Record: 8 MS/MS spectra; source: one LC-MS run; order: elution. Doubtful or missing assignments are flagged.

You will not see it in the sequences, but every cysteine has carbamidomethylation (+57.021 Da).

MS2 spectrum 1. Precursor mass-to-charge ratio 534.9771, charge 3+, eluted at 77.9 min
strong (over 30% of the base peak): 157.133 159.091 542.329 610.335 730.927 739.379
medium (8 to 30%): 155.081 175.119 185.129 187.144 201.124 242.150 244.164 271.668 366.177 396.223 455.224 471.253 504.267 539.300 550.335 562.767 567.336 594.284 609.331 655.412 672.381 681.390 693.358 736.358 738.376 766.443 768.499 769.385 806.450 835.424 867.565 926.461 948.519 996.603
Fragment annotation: [(542.329, "y5"), (271.668, "y5++"), (655.412, "y6"), (768.499, "y7"), (867.565, "y8"), (996.603, "y9"), (567.336, "y10++"), (681.390, "y12++"), (730.927, "y13++"), (766.443, "y14++"), (242.150, "b3"), (736.358, "b7"), (835.424, "b8"), (948.519, "b9"), (672.381, "y12-H2O++"), (155.081, "int. PG"), (366.177, "int. EVH"), (396.223, "int. PGLQ")]
Match: AAVEVHEVLLPGLQK, probability 99%
Mods: none; Cleavages seen: 9 of 14; Specificity: one end was not made by the enzyme; Residues the ladder does not order: E4-V5, P11-K15

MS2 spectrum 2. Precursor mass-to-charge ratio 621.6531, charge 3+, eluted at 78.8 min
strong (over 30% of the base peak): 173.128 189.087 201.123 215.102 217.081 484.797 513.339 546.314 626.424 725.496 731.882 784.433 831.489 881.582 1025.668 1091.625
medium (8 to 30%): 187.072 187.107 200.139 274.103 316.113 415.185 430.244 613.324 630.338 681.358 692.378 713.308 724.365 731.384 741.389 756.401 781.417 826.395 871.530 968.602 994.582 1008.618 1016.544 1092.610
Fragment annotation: [(430.244, "y3"), (784.433, "y6"), (994.582, "y8"), (1091.625, "y9"), (546.314, "y9++"), (215.102, "b2"), (415.185, "b4"), (187.107, "a2"), (316.113, "int. DAE")]
Match: VDAEIEDPPIPEKPWK, probability 90%
Mods: none; Cleavages seen: 6 of 15; Specificity: one end was not made by the enzyme; Residues the ladder does not order: V1-D2, A3-E4, I5-D7, P9-I10, P11-K13, P14-K16

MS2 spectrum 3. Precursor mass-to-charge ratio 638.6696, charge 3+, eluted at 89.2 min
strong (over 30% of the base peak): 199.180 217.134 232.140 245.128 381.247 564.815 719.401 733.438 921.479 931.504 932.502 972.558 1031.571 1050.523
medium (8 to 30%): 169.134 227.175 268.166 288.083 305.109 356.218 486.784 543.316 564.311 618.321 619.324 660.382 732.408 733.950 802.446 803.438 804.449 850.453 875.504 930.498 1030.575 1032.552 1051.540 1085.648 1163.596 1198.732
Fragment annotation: [(660.382, "y5"), (875.504, "y7"), (972.558, "y8"), (486.784, "y8++"), (1085.648, "y9"), (1198.732, "y10"), (733.438, "y13++"), (288.083, "b3"), (804.449, "y14-H2O++"), (268.166, "int. PAV"), (381.247, "int. PAVI")]
Match: DGDCPAVIIPSKPLFQR as its M+1 isotope, probability 90%
Mods: only the fixed ones; Cleavages seen: 7 of 16; Residues the ladder does not order: D1-D3, P5-V7, S11-K12, P13-R17

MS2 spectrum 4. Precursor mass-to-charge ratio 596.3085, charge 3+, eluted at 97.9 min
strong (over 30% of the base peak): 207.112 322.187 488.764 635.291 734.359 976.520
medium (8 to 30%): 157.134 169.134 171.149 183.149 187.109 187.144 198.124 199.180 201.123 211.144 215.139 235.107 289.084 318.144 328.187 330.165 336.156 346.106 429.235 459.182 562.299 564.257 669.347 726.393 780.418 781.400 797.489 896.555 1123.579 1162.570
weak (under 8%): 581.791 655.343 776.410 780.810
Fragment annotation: [(322.187, "y2"), (976.520, "y8"), (488.764, "y8++"), (1123.579, "y9"), (562.299, "y9++"), (669.347, "y11++"), (776.410, "y13++"), (235.107, "b2"), (336.156, "b3"), (318.144, "b3-H2O"), (207.112, "a2"), (187.144, "int. TI-CO"), (201.123, "int. VT"), (215.139, "int. TI"), (328.187, "int. IDV"), (330.165, "int. TID"), (429.235, "int. TIDV"), (655.343, "int. PVTNKD")]
Match: SFTIDVFPVTNKDFR as its M+1 isotope, probability 99%
Mods: none; Cleavages seen: 6 of 14; Residues the ladder does not order: S1-F2, D5-V6, P8-D13, F14-R15

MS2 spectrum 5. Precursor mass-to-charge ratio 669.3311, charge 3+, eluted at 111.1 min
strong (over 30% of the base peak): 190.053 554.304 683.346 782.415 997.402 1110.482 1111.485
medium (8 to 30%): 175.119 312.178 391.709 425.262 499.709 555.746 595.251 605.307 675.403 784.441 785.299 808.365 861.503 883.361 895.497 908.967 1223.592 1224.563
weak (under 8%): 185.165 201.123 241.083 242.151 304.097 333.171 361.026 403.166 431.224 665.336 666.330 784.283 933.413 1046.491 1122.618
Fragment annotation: [(175.119, "y1"), (312.178, "y2"), (425.262, "y3"), (554.304, "y4"), (683.346, "y5"), (782.415, "y6"), (391.709, "y6++"), (895.497, "y7"), (1122.618, "y9"), (1111.485, "b9"), (1224.563, "b10"), (665.336, "y5-H2O"), (333.171, "y5-H2O++")]
Match: (+43.01)-M(+15.99)NVDHEVNLLVEEIHR, probability 80%

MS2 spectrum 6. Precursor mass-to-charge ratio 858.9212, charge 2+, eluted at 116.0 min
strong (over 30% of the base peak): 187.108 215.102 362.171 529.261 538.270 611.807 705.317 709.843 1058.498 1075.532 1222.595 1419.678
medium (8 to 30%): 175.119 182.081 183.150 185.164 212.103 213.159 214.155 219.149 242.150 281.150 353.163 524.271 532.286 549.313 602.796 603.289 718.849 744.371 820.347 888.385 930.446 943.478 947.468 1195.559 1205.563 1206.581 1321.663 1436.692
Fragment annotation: [(182.081, "y1"), (281.150, "y2"), (709.843, "y11++"), (242.150, "b2"), (549.313, "b5"), (947.468, "b8"), (1075.532, "b9"), (538.270, "b9++"), (1222.595, "b10"), (611.807, "b10++"), (1321.663, "b11"), (1436.692, "b12"), (718.849, "b12++"), (532.286, "b5-NH3"), (744.371, "b7-NH3"), (930.446, "b8-NH3"), (1058.498, "b9-NH3"), (529.261, "b9-H2O++"), (1205.563, "b10-NH3"), (602.796, "b10-H2O++"), (603.289, "b10-NH3++"), (1419.678, "b12-NH3"), (214.155, "a2"), (187.108, "int. VD-CO"), (215.102, "int. VD"), (362.171, "int. FVD")]
Match: QLGLHPDWQFVDVY, probability 99%
Mods: none; Cleavages seen: 9 of 13; Specificity: one end was not made by the enzyme; Residues the ladder does not order: Q1-L2, L4-H5, P6-W8

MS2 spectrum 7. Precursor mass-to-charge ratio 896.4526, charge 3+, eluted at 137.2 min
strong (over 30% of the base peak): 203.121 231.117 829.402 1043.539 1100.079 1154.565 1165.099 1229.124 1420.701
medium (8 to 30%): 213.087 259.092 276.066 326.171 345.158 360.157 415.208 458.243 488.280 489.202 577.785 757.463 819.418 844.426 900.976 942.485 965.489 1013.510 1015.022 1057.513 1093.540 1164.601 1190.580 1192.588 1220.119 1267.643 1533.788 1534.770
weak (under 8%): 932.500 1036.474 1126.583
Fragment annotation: nothing assigned
Match: none found

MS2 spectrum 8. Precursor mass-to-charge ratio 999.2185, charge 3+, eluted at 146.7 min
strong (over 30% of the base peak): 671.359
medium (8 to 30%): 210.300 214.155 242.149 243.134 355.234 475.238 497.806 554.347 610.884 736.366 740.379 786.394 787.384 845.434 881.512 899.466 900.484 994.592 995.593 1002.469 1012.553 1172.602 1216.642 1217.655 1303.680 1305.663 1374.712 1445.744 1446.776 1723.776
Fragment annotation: [(475.238, "y3"), (671.359, "y5"), (786.394, "y6"), (899.466, "y7"), (1012.553, "y8"), (1216.642, "y10"), (1303.680, "y11"), (1374.712, "y12"), (1445.744, "y13"), (242.149, "b2"), (355.234, "b3"), (881.512, "b9"), (994.592, "b10"), (214.155, "a2"), (243.134, "int. LE"), (995.593, "b10 isotope"), (1217.655, "y10 isotope")]
Match: QLLSPGTALILLEAQAASGFLLDPVWNR as its M+2 isotope, probability 90%
Mods: none; Cleavages seen: 13 of 27; Residues the ladder does not order: Q1-L2, S4-L9, L11-Q15, G19-F20, P24-V25, W26-R28

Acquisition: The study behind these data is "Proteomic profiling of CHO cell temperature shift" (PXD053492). Organism(s): Cricetulus griseus. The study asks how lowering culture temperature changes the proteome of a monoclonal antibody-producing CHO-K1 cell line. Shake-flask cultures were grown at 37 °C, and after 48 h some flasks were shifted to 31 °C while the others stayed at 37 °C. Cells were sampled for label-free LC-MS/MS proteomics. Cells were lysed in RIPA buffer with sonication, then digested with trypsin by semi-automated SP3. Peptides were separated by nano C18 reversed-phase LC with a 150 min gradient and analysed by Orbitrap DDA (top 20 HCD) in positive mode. Conditions of this sample: strain: CHO-K1 (monoclonal antibody producing); material: cells; medium: SFM-II; treatment: 37 °C (no shift). The protease used was trypsin. Spectra were acquired by HCD fragmentation; the instrument was Orbitrap Eclipse.